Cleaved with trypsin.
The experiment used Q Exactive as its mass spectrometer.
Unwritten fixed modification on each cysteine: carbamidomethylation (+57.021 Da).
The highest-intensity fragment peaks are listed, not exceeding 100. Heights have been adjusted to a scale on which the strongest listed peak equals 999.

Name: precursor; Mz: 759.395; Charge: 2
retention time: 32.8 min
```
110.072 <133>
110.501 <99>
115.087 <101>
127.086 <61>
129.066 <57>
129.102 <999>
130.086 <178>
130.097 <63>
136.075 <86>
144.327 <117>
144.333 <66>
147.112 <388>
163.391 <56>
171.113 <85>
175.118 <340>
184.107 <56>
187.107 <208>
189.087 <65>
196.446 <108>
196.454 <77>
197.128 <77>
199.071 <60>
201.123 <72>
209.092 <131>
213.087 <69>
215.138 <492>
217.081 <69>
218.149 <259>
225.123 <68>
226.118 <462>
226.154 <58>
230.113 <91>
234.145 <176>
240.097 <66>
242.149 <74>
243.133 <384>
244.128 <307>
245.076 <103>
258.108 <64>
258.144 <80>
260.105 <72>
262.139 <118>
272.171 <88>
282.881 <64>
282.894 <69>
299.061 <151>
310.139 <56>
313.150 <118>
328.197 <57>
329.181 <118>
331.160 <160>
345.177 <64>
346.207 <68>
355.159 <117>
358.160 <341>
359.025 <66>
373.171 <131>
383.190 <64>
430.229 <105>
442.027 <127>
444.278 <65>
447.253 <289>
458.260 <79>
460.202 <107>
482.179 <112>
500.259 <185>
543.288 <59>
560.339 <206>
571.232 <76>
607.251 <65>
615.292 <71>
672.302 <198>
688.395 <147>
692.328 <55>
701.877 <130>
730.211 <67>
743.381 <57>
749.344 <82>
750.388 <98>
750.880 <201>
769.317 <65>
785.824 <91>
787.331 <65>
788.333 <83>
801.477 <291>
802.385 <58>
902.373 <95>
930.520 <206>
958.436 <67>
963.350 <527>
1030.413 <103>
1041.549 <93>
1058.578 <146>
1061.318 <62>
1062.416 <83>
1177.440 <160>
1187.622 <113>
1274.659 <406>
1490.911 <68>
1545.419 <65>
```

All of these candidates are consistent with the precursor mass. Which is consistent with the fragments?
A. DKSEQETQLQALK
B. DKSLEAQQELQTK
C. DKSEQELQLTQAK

The peptide is DKSEQELQLTQAK (C). Per candidate, the matched b and y ions number 10 for A, 6 for B and 16 for C.

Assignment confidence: firm
Ion assignments:
ion	m/z
y1-H2O	129.10
y1-NH3	130.09
y1	147.11
y2-NH3	201.12
y2	218.15
b2-H2O	226.12
b2	244.13
b3-H2O	313.15
y3-H2O	328.20
y3-NH3	329.18
b3	331.16
internal KSE	345.18
y3	346.21
y4-NH3	430.23
y4	447.25
b4	460.20
y5	560.34
b5-NH3	571.23
y6	688.40
y12^2	701.88
p-H2O^2	750.39
p-NH3^2	750.88
y7	801.48
y8	930.52
b8	958.44
y9-NH3	1041.55
y9	1058.58
y10	1187.62
y11	1274.66